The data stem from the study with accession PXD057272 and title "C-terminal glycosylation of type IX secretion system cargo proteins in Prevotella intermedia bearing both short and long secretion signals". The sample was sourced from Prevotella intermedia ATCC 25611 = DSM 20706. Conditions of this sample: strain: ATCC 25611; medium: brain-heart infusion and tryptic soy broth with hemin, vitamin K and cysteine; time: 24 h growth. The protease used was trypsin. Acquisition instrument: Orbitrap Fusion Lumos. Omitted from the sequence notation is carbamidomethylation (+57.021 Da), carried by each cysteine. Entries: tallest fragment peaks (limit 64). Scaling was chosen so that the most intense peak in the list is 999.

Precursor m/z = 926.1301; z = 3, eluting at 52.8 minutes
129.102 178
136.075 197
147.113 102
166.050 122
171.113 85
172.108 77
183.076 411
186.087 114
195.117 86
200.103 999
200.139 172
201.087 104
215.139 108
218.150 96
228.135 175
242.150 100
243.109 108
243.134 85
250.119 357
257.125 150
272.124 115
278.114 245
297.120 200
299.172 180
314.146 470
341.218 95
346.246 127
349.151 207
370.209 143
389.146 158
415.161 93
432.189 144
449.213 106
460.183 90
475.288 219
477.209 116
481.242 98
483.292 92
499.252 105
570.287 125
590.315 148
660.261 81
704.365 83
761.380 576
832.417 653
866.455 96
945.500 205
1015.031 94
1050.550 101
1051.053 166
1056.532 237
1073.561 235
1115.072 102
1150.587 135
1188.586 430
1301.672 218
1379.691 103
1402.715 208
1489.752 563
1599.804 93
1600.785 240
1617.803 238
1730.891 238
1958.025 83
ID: AQNYAEAANLLQSTLDQLAGNDEKAK (confidence 99%)
Calculated monoisotopic mass: 2775.3675 Da; Matched intensity: 88%; Bond coverage: 22 of 25; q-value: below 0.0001
Fragment ions: y1-H2O at 129.102, Y immonium at 136.075, y1 at 147.113, a2 at 172.108, b2-NH3 at 183.076, int(AN) at 186.087, b2 at 200.103, y2-H2O at 200.139, int(AE) at 201.087, int(TL) at 215.139, y2 at 218.150, int(NL) at 228.135, int(LQ) at 242.150, int(QN) at 243.109, int(NY-CO) at 250.119, int(AAN) at 257.125, int(AEA) at 272.124, int(NY) at 278.114, b3-NH3 at 297.120, int(ANL) at 299.172, b3 at 314.146, int(NLL) at 341.218, y3 at 346.246, int(NYA) at 349.151, int(AANL) at 370.209, a4 at 449.213, b4-NH3 at 460.183, y4 at 475.288, b4 at 477.209, y5 at 590.315, b6-NH3 at 660.261, y7 at 761.380, y8 at 832.417, y9 at 945.500, y19++ at 1015.031, y20++ at 1050.550, y20++ M+1 at 1051.053, y10-NH3 at 1056.532, y10 at 1073.561, y21++ at 1115.072, y22++ at 1150.587, y11 at 1188.586, y12 at 1301.672, y13 at 1402.715, y14 at 1489.752, y15-H2O at 1599.804, y15-NH3 at 1600.785, y15 at 1617.803, y16 at 1730.891, y18 at 1958.025